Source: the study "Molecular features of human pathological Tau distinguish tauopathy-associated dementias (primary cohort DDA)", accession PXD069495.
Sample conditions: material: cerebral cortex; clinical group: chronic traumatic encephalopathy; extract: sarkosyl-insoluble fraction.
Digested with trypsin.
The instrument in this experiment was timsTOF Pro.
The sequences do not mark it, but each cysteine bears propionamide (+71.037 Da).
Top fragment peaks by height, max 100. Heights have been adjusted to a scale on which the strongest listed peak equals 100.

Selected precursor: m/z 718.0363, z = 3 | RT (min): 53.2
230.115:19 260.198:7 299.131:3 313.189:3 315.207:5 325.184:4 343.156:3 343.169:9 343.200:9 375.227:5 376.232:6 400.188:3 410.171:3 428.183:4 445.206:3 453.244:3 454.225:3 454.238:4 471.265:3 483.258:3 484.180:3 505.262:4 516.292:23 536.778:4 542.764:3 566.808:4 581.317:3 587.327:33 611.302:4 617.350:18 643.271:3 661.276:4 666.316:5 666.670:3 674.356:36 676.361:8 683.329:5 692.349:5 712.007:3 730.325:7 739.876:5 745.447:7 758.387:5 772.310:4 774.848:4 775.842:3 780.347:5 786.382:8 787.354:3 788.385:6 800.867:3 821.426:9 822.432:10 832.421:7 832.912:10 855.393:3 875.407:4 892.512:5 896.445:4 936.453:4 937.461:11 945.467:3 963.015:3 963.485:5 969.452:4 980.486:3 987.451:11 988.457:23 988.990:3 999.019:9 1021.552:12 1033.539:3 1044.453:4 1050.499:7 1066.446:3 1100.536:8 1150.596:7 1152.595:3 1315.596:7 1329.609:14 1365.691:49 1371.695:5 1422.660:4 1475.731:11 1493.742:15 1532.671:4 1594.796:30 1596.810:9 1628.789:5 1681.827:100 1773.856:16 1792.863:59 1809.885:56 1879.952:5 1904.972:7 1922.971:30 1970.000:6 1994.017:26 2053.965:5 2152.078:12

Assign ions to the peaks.
- b3, 230.115
- y2, 260.198
- int ALQ, 313.189
- b4-H2O, 325.184
- b4, 343.200
- y3, 375.227
- int QSTQ, 445.206
- b5-H2O, 453.244
- b5-NH3, 454.225
- b5, 471.265
- y9-H2O²⁺, 566.808
- y5, 617.350
- y6, 745.447
- y14-H2O²⁺, 832.421
- y14-NH3²⁺, 832.912
- y7, 892.512
- y15-H2O²⁺, 896.445
- y17-NH3²⁺, 988.990
- y8, 1021.552
- y9, 1150.596
- y11, 1365.691
- y12-H2O, 1475.731
- y12, 1493.742
- y13, 1594.796
- y14, 1681.827
- y15-NH3, 1792.863
- y15, 1809.885
- y16-H2O, 1904.972
- y16, 1922.971
- y17, 1994.017
- precursor, 2152.078

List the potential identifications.
SAALQSTQSQEEFKLEDLK [99%]